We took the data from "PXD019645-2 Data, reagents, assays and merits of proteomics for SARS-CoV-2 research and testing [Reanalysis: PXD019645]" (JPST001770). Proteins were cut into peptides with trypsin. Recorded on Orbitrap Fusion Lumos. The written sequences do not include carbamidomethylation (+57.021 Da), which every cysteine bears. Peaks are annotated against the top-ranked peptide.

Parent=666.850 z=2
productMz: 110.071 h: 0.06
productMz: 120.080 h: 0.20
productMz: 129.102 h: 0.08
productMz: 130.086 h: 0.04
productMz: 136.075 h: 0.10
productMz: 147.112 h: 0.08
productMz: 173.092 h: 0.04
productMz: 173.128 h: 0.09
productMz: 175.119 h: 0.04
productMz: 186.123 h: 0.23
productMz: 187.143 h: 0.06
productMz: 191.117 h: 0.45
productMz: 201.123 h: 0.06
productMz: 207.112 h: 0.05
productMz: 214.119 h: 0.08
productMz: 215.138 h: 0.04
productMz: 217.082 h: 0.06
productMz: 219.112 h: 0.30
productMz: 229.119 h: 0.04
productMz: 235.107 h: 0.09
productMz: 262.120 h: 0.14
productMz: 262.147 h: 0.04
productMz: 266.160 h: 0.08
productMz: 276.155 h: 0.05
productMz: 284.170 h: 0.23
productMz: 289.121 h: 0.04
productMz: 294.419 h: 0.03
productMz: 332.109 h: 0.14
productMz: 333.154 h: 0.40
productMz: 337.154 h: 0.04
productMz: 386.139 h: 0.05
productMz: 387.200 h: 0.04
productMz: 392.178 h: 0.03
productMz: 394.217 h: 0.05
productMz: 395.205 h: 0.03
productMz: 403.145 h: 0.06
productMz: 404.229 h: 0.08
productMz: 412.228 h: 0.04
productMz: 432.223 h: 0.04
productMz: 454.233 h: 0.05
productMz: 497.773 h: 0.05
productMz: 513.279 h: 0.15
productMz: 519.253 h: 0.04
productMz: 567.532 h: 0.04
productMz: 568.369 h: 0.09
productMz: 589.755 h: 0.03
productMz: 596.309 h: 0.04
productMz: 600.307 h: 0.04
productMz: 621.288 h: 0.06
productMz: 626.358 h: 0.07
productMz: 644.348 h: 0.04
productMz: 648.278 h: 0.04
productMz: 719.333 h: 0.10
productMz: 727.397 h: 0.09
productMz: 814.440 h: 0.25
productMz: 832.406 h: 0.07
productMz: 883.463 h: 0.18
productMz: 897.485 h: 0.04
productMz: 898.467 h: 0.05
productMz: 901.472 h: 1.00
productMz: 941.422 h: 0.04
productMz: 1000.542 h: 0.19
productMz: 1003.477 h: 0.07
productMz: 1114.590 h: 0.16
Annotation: y1 = 147.112; y2 = 284.170; y3 = 412.228; y4 = 513.279; y5 = 626.358; y6 = 727.397; y7 = 814.440; y8 = 901.472; y9 = 1000.542; y10 = 1114.590; b2 = 219.112; b3 = 333.154; b4 = 432.223; b5 = 519.253; y1-18 = 129.102; y1-17 = 130.086; y2-18 = 266.160; y3-18 = 394.217; y3-17 = 395.205; y8-18 = 883.463; a2 = 191.117; a4 = 404.229; internal-NV-28 = 186.123; internal-TL-28 = 187.143; internal-NV = 214.119; internal-TL = 215.138; internal-FN = 262.120; immonium H = 110.071; immonium F = 120.080
Suggested sequence: AFNVSSTLTQHK [0.99]
Formula: C58H93N17O19 | Theoretical neutral mass: 1331.6834 Da | Explained intensity: 72% | Backbone bonds with an ion: 10 of 11 | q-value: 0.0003 | Stretches of unproven order: A1-F2